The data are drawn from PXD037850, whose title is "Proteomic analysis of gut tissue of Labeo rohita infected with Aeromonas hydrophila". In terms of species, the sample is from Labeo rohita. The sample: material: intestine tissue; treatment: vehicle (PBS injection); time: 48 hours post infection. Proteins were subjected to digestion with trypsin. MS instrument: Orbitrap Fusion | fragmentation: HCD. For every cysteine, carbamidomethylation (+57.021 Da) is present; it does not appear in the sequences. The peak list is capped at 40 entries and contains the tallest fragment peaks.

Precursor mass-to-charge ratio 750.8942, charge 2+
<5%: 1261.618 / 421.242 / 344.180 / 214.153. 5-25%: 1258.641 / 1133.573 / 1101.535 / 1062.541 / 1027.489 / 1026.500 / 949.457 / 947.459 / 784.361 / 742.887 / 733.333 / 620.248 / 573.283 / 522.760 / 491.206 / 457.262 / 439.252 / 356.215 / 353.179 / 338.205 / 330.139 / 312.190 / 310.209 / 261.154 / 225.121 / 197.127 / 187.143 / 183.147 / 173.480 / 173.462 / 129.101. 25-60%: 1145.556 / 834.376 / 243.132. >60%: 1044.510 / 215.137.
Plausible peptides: {"ELITPLTLEDDNK": "very strong"}
Modifications: none | Elemental formula: C65H109N15O25 | Calculated mass: 1499.7719 Da | Error: +1.3 ppm | Matched intensity: 79% | Order not shown by the fragments: E1-L2, N12-K13
Identified fragments: y1-H2O = 129.101, a2 = 215.137, b2-H2O = 225.121, b2 = 243.132, y2 = 261.154, ITP internal = 312.190, b3-H2O = 338.205, TLE internal = 344.180, b3 = 356.215, b4-H2O = 439.252, b4 = 457.262, y4 = 491.206, y9^2+ = 522.760, y10^2+ = 573.283, y5 = 620.248, y6 = 733.333, y7 = 834.376, y8 = 947.459, y9-H2O = 1026.500, y9-NH3 = 1027.489, y9 = 1044.510, y10 = 1145.556, y11 = 1258.641